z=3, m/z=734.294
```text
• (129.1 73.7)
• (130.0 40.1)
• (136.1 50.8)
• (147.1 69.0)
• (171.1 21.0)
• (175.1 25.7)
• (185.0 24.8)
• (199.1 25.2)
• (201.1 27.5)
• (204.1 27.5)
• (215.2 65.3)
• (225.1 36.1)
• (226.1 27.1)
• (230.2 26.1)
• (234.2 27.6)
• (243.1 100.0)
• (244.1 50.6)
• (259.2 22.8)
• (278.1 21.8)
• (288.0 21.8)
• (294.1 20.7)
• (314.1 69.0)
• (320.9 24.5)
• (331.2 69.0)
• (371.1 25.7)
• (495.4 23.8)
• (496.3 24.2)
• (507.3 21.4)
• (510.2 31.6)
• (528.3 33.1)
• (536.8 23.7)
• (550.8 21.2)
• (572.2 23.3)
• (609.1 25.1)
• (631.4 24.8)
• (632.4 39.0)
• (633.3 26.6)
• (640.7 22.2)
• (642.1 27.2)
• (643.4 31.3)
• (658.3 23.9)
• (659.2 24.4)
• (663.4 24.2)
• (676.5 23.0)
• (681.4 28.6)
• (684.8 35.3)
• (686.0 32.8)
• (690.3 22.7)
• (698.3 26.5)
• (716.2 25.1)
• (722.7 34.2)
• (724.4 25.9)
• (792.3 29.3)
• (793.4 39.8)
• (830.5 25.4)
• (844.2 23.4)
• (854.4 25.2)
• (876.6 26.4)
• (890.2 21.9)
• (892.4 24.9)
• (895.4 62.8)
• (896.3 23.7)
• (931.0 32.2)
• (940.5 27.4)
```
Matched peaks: y1 +K (147.1), y2 +S (234.2), y3 +P (331.2), y8 (890.2), y11(2+) +MHC (631.4), b2 +LE (243.1), b3 +A (314.1), b9 (940.5), b13(2+) (684.8), y1-H2O (129.1), y6-H3PO4 (572.2), y8-H3PO4 (792.3), y18-H3PO4(2+) (931.0), b2-H2O (225.1), a2 (215.2), imm(Y) (136.1)
Call: LEAVSHTSDMHCGYGDS(ph)PSK
Certainty: 99%
Other contenders: none
Modified residues: phosphorylation on S17; Formula: C87H134N25O36PS2; Explained intensity: 36%; Order taken from the database: L1-E2, V4-D9, M10-C12, Y14-S17

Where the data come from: organism=Mus musculus. Mass spectrometer used: Orbitrap Fusion Lumos. Fragment m/z values are accurate only to about 0.5.